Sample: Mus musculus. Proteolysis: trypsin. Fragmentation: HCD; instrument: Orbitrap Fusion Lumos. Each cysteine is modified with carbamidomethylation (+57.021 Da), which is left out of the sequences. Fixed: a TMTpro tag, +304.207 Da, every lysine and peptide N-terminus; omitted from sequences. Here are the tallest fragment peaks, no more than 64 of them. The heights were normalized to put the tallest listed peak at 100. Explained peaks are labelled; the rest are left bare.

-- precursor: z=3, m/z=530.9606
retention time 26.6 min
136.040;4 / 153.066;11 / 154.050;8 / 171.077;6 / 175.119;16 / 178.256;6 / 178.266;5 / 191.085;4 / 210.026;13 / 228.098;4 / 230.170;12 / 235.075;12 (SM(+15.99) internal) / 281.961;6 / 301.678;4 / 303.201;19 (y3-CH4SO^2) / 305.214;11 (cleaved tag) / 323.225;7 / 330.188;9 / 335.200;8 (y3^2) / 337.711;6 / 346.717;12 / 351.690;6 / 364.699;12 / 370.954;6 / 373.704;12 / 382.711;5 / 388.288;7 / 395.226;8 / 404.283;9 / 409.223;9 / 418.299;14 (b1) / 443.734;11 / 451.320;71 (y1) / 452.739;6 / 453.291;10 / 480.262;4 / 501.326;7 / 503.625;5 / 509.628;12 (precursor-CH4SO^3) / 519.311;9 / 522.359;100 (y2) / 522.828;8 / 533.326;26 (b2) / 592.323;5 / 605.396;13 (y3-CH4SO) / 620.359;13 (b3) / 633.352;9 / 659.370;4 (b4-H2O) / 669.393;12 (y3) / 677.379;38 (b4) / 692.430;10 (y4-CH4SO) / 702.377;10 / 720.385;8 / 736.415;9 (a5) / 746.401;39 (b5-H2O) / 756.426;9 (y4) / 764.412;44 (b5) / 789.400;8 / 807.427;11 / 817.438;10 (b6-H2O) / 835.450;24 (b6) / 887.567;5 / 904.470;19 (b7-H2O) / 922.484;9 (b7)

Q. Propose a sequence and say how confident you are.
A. LDSGSASM(+15.99)AK, probability 99%

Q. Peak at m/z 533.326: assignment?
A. m/z 533.326 is identified as b2, representing the first 2 residues (LD), charge 1+.

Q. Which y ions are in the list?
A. y1, y2, y3 and y4.

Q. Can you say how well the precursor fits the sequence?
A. Theoretical m/z 530.9599; mass error +1.2 ppm.